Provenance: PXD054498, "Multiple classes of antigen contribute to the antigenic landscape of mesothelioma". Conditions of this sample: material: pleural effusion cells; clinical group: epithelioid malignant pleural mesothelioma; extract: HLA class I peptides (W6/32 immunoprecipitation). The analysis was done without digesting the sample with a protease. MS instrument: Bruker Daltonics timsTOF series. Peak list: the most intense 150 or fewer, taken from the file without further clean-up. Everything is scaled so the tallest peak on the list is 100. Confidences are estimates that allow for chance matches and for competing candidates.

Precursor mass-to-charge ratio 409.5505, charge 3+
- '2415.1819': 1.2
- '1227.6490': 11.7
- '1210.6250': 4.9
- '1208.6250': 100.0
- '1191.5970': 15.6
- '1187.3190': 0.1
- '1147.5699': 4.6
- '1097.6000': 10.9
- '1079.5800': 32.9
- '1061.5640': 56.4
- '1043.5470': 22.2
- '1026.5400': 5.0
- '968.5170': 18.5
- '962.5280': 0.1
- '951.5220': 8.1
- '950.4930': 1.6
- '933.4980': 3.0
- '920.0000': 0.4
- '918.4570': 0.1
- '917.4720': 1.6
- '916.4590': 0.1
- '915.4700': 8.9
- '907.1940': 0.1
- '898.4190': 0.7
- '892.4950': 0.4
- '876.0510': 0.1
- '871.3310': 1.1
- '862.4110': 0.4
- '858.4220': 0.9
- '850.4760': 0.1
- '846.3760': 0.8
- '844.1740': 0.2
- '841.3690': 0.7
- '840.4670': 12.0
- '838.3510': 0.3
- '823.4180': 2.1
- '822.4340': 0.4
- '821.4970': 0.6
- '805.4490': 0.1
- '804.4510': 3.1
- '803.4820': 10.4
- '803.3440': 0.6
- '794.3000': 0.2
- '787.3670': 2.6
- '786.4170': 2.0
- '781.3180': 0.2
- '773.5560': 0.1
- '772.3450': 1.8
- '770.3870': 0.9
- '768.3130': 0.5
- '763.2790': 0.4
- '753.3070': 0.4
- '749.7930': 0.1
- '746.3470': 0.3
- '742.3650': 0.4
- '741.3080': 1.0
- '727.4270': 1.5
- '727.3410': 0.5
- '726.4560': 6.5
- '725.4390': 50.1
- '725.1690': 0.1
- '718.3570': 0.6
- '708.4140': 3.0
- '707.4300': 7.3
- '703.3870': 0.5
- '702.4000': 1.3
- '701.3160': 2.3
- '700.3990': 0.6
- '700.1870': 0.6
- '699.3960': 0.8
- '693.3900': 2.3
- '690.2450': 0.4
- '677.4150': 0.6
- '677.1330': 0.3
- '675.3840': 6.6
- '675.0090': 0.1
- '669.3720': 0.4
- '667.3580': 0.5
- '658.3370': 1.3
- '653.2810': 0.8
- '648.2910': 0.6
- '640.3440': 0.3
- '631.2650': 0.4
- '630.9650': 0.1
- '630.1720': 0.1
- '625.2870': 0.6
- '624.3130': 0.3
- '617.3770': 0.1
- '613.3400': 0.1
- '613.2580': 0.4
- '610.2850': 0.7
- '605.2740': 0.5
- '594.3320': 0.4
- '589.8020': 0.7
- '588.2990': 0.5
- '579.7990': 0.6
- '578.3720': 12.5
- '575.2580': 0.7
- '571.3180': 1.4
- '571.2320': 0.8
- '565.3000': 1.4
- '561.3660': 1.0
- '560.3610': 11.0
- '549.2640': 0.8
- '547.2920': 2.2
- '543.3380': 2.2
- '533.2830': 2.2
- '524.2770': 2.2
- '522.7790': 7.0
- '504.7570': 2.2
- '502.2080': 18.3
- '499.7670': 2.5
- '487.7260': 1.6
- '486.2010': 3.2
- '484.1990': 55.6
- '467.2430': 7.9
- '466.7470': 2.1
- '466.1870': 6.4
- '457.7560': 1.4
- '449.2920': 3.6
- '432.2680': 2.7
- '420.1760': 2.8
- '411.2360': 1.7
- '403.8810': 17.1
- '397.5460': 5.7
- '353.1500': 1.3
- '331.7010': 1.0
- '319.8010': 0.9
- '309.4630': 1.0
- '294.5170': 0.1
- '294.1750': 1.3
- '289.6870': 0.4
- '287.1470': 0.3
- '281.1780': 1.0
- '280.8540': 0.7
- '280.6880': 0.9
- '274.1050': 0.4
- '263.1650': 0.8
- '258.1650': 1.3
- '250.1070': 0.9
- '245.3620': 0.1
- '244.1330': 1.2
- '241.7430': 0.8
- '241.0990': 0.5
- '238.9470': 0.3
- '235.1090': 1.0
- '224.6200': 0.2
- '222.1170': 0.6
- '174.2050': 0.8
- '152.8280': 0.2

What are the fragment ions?
1061.5640 b8, 484.1990 b4-H2O, 725.4390 y5, 1079.5800 y8-H2O, 1043.5470 b8-H2O, 502.2080 b4, 403.8810 precursor-NH3+++, 578.3720 y4, 840.4670 y6, 560.3610 y4-H2O, 1097.6000 y8, 915.4700 b7-H2O, 951.5220 y7-NH3, 467.2430 b7++, 522.7790 b8-NH3++, 708.4140 y5-NH3, 432.2680 FRK internal, 787.3670 b6-H2O, 547.2920 KDFR internal, 294.1750 y2, 281.1780 y4-NH3++, 561.3660 y4-H2O isotope, 631.2650 b5-H2O, 289.6870 y4++, 916.4590 b7-H2O isotope

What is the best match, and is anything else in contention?
EEKDFRKKF, probability 0.99